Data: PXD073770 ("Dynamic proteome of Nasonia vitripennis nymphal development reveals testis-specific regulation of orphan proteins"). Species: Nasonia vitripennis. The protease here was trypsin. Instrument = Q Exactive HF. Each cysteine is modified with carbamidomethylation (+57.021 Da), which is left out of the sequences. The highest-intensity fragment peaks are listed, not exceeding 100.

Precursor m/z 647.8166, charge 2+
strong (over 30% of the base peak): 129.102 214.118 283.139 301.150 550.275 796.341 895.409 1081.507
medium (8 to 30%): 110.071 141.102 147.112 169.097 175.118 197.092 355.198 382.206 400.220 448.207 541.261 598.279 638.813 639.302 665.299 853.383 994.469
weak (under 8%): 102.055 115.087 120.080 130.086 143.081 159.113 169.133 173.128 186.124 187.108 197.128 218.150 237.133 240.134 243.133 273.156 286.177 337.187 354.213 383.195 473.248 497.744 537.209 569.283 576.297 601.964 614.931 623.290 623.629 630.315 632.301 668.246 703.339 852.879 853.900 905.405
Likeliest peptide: VNSVVMDSCRK (confidence 99%)
Theoretical neutral mass: 1293.6169 Da; Precursor error: +1.3 ppm; Cleavages seen: 8 of 10; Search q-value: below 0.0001
Fragment matches:
ion	m/z
y1 +K	147.11
y4 +SCR	550.28
y5 +D	665.30
y6 +M	796.34
y7 +V	895.41
y7++	448.21
y8 +V	994.47
y8++	497.74
y9 +S	1081.51
y9++	541.26
y10++ +N	598.28
b2 +VN	214.12
b3 +S	301.15
b4 +V	400.22
y1-H2O	129.10
y1-NH3	130.09
b2-NH3	197.09
b3-H2O	283.14
b4-H2O	382.21
b4-NH3	383.20
a2	186.12
a3	273.16
p-H2O++	638.81
p-NH3++	639.30
internal SV-CO	159.11
internal SV-H2O	169.10
internal SV	187.11
internal SVV	286.18